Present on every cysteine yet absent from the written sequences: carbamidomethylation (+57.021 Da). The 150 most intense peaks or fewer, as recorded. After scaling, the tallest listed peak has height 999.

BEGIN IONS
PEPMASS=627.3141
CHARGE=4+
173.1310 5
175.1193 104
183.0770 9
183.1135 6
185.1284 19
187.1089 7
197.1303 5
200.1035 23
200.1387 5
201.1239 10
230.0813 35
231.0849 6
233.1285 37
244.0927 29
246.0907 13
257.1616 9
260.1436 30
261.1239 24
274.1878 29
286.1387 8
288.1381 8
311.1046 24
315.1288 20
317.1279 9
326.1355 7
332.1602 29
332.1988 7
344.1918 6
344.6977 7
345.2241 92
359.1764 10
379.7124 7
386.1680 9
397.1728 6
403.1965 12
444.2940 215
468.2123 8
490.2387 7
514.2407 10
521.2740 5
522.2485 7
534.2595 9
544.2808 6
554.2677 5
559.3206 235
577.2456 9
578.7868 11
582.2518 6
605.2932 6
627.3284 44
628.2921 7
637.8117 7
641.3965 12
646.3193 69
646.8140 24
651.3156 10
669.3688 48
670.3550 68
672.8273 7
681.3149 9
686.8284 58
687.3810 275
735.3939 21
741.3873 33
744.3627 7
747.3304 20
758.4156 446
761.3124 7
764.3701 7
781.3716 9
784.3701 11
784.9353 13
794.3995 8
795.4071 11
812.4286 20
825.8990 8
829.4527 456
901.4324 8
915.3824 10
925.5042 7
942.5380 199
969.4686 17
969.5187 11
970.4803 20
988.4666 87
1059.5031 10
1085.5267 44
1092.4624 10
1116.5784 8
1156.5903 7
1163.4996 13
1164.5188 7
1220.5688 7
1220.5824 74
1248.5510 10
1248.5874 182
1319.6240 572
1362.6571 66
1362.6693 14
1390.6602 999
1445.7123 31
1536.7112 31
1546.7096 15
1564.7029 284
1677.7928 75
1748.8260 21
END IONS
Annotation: no ion series assigned
Peptide matches: none found
Measured neutral mass: 2505.227 Da

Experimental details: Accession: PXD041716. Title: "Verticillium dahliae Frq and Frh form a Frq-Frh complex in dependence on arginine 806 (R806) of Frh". Biological source: Verticillium dahliae JR2. Experimental condition: strain: JR2; material: mycelium; medium: simulated xylem medium; time: 2 days; extract: GFP pull-down eluate. Digestion was done with trypsin. The mass spectrometer was Q Exactive HF. Charge deconvolution was applied to those fragments whose charge was readable.